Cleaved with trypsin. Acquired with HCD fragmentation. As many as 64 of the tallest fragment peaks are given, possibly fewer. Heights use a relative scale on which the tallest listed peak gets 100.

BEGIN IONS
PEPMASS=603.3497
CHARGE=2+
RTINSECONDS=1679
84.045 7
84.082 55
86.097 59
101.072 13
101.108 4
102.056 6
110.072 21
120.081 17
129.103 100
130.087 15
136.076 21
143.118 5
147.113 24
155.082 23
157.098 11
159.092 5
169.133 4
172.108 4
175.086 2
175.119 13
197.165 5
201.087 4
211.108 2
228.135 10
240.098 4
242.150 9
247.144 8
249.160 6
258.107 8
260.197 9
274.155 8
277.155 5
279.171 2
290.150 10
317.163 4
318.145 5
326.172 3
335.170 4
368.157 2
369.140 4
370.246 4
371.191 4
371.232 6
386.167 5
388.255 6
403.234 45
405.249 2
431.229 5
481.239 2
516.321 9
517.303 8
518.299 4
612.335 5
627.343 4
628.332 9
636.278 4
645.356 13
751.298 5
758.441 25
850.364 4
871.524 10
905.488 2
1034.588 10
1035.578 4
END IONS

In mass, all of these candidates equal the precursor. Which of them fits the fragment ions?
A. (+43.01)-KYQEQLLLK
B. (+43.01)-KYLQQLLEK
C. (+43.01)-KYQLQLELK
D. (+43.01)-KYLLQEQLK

D fits best.

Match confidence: 99%
What each peak is: 147.113 y1, 260.197 y2, 388.255 y3, 517.303 y4, 645.356 y5, 758.441 y6, 871.524 y7, 1034.588 y8, 172.108 b1, 335.170 b2, 129.103 y1-H2O, 130.087 y1-NH3, 370.246 y3-H2O, 371.232 y3-NH3, 627.343 y5-H2O, 628.332 y5-NH3, 317.163 b2-H2O, 318.145 b2-NH3, 431.229 b3-NH3, 368.157 int(QEQ-H2O), 371.191 int(LQE), 386.167 int(QEQ), 518.299 int(YLLQ), 84.045 immonium E-H2O, 84.082 immonium K-NH3, 86.097 immonium L/I, 101.072 immonium Q, 101.108 immonium K, 102.056 immonium E, 136.076 immonium Y